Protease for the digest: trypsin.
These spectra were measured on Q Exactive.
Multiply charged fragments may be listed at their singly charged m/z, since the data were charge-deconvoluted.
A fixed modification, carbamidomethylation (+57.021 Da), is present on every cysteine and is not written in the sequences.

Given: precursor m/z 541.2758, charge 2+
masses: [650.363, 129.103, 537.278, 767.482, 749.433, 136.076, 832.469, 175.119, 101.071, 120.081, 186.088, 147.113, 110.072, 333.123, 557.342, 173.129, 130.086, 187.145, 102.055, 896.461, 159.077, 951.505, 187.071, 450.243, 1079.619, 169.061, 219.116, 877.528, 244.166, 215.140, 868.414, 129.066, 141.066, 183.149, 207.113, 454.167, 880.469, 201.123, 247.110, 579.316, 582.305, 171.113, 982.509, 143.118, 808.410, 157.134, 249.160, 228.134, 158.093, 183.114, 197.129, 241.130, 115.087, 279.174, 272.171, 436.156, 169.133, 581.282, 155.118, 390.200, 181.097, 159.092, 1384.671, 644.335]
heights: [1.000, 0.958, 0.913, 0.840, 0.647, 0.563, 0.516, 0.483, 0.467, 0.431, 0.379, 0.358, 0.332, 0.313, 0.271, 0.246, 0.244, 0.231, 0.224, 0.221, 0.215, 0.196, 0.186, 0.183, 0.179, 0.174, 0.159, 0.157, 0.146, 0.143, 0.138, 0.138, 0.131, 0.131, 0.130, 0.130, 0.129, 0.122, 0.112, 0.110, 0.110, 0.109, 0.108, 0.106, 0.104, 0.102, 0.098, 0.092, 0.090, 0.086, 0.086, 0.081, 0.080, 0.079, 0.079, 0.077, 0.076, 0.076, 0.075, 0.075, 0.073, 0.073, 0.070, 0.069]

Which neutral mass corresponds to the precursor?
1080.537 Da, which is the difference m/z − 1.00728 multiplied by 2.

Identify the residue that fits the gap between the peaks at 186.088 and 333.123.
Peak-to-peak difference 147.035; matches methionine (M) with oxidation, residue mass 147.035.

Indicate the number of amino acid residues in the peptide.
It has 10 residues.

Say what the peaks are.
Imm-Q: 101.071
Imm-F: 120.081
a2: 158.093
b2-NH3: 169.061
y1: 175.119
b2: 186.088
b3: 333.123
y4: 450.243
y5: 537.278
y6: 650.363
y7: 749.433
y8-CH4SO: 832.469
y8: 896.461

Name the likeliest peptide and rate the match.
- GQM(ox)VISGFAR (99%)

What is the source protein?
T-complex protein 1 subunit eta (Tb09.211.2570, Q38DP9), residues 429 to 438.

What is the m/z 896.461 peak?
m/z 896.461: y8, the last 8 residues (MVISGFAR), charge 1+.

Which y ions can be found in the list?
y1, y4, y5, y6, y7 and y8.